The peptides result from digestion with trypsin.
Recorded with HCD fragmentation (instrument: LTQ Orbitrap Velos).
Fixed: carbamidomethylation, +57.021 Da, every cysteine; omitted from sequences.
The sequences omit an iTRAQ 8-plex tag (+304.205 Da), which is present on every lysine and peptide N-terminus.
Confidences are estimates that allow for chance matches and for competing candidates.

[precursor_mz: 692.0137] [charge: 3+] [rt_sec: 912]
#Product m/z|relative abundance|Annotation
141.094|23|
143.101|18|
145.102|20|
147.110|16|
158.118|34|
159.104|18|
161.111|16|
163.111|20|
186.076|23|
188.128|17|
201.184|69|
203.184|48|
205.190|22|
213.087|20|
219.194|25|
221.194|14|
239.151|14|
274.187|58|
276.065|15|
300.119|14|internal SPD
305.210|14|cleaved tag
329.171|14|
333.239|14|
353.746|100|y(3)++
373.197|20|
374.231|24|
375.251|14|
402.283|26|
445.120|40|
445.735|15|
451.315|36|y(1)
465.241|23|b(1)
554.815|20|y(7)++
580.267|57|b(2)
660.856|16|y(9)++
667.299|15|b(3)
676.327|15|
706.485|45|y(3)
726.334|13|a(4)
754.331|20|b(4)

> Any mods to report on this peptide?
Negative.

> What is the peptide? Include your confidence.
* CDSSPDSAEDVRK (confidence 0.99)

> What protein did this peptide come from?
Alpha-2-HS-glycoprotein (AHSG, P12763, Bos taurus), residues 132 to 144.

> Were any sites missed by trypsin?
1 altogether: after R12.

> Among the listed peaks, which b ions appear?
b1, b2, b3 and b4.